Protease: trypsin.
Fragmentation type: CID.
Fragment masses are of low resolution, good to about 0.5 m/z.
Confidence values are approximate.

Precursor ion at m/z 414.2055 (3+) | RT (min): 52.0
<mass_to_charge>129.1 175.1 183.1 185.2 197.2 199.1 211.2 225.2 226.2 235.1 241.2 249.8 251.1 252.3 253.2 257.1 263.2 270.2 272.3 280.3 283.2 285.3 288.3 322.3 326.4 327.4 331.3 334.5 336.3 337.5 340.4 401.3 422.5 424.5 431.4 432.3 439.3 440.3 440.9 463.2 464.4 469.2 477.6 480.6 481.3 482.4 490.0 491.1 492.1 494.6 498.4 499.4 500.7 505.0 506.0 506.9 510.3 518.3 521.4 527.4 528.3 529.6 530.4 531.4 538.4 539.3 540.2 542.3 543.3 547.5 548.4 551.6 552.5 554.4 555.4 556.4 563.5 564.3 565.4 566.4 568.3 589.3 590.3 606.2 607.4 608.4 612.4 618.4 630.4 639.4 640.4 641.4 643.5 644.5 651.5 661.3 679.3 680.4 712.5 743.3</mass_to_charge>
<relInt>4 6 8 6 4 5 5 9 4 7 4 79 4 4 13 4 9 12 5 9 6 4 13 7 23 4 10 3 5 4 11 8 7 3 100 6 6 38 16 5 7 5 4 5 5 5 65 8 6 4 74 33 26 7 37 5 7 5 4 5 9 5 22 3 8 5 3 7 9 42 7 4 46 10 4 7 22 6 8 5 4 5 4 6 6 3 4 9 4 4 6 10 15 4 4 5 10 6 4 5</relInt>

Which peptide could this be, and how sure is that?
M[Oxidation]DVEDHPLIR (99%)

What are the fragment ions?
175.1 [y1]; 249.8 [y4 2+]; 263.2 [b2]; 270.2 [y2-H2O]; 288.3 [y2]; 401.3 [y3]; 440.3 [y7 2+]; 490.0 [y8 2+]; 498.4 [y4]; 499.4 [y4 M+1]; 538.4 [y9-H2O 2+]; 547.5 [y9 2+]; 606.2 [b5]; 743.3 [b6]